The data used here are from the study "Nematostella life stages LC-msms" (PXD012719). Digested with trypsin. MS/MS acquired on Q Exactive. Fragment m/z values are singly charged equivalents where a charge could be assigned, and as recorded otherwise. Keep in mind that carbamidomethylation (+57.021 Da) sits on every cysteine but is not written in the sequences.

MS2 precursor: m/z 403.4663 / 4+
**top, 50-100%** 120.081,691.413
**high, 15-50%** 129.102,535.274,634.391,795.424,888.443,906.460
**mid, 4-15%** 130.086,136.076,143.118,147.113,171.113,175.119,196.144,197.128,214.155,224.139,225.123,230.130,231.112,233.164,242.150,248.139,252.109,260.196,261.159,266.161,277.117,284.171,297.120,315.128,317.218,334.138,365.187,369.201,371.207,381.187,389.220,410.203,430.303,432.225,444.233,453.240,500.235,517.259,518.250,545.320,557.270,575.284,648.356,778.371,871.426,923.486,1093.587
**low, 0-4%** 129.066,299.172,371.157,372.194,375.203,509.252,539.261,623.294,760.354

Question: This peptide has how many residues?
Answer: 13 amino acid residues.

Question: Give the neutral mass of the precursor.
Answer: The calculation (m/z − 1.00728) × 4 returns 1609.836 Da.

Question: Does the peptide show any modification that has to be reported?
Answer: No modifications to list.

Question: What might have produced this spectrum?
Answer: QLFEGLQFLHNHK
Confidence in the match: confident, 99%

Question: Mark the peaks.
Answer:
- imm(F), 120.081
- y(7)-NH3, 906.460
- y(6), 795.424
- y(4), 535.274
- y(1)-H2O, 129.102
- b(3), 389.220
- y(1), 147.113
- HN internal, 252.109
- LF-CO internal, 233.164
- y(5), 648.356
- GL-CO internal, 143.118
- b(5)-H2O, 557.270
- b(2), 242.150
- FEG internal, 334.138
- GL internal, 171.113
- y(1)-NH3, 130.086
- b(2)-H2O, 224.139
- a(2), 214.155
- y(9), 1093.587
- b(5), 575.284
- b(3)-H2O, 371.207
- FE internal, 277.117
- y(4)-H2O, 517.259
- y(2), 284.171
- y(2)-H2O, 266.161
- y(4)-NH3, 518.250
- LF internal, 261.159
- y(7), 923.486
- y(3)-NH3, 381.187
- b(2)-NH3, 225.123
- GLQ internal, 299.172
- b(3)-NH3, 372.194

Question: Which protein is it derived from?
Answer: Protein kinase domain-containing protein (NEMVEDRAFT_v1g82599, A7RIM4), residues 126 to 138.

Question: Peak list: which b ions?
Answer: b2, b3 and b5.

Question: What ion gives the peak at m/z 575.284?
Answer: Ion b(5) is the peak at m/z 575.284: the first 5 residues (QLFEG), charge 1+.

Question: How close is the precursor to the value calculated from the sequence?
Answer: -0.3 ppm, based on a calculated m/z of 403.4664.